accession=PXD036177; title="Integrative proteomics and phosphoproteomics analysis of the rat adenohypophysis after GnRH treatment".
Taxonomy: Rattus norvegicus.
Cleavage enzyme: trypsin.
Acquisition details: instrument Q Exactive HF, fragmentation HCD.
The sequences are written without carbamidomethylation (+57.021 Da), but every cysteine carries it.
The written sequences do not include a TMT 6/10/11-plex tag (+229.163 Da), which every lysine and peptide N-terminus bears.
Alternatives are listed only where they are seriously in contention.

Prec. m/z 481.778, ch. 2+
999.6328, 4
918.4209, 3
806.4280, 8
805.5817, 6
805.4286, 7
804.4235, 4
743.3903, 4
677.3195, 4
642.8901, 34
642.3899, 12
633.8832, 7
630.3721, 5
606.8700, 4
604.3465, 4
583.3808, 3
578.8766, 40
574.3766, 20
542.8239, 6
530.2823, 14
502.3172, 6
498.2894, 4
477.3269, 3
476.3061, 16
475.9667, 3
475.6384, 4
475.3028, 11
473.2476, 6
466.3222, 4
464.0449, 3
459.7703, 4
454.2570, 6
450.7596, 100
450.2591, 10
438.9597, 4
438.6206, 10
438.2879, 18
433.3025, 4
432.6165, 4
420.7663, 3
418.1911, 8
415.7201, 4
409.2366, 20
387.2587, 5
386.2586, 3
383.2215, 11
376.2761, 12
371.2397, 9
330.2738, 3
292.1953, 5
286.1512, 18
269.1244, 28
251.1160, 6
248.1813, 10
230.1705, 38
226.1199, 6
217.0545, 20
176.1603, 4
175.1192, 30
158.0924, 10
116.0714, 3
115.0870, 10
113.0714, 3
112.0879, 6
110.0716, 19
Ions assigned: 175.12 = y1 +R; 604.35 = y6; 630.37 = b4; 158.09 = y1-NH3; 112.09 = immonium R-NH3; 230.17 = cleaved tag
Candidate sequences:
#1 ETVATGR	0.90
Modified residues: only the fixed ones | Elemental formula: C37[13C]4H72N11[15N]O14 | Monoisotopic mass: 961.5395 Da | Share of listed intensity explained: 13% | Bonds covered: 3 of 6 | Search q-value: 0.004 | Precursor neutral mass: 961.541 Da | Residues the ladder does not order: T2-A4, T5-G6